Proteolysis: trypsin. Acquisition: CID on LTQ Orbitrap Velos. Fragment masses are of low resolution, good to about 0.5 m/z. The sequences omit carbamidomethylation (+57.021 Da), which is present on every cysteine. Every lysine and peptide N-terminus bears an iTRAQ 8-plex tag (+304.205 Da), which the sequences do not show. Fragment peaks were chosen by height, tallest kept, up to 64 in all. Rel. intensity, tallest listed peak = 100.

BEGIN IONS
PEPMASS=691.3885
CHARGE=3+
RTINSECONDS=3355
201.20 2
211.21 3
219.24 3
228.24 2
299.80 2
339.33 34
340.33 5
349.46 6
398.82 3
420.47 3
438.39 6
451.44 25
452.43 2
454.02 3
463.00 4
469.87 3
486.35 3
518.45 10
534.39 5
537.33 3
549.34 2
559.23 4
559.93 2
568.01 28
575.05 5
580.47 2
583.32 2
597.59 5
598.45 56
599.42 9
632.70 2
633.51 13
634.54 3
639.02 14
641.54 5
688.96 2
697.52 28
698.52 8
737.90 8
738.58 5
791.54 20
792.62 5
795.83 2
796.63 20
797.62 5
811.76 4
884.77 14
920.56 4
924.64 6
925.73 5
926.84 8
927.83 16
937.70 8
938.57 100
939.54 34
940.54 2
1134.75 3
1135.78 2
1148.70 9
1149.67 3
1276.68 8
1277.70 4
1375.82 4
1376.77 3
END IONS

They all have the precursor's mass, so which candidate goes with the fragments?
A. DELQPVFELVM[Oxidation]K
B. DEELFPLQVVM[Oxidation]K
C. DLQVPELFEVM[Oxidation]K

DEELFPLQVVM[Oxidation]K, labeled B. Number of matched b and y ions: 11 for A, 19 for B and 7 for C.

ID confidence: 0.99
Marked peaks:
299.80 y2++
349.46 y3++
398.82 y4++
420.47 b1
451.44 y1
452.43 y1 isotope
463.00 y5++
518.45 b6++
549.34 b2
568.01 y7++
575.05 b7++
580.47 y2-H2O
598.45 y2
599.42 y2 isotope
639.02 b8++
641.54 y8++
697.52 y3
698.52 y3 isotope
737.90 b10++
791.54 b4
792.62 b4 isotope
796.63 y4
797.62 y4 isotope
811.76 b11++
920.56 b5-H2O
924.64 y5
938.57 b5
939.54 b5 isotope
1134.75 y7
1135.78 y7 isotope
1148.70 b7
1149.67 b7 isotope
1276.68 b8
1277.70 b8 isotope
1375.82 b9
1376.77 b9 isotope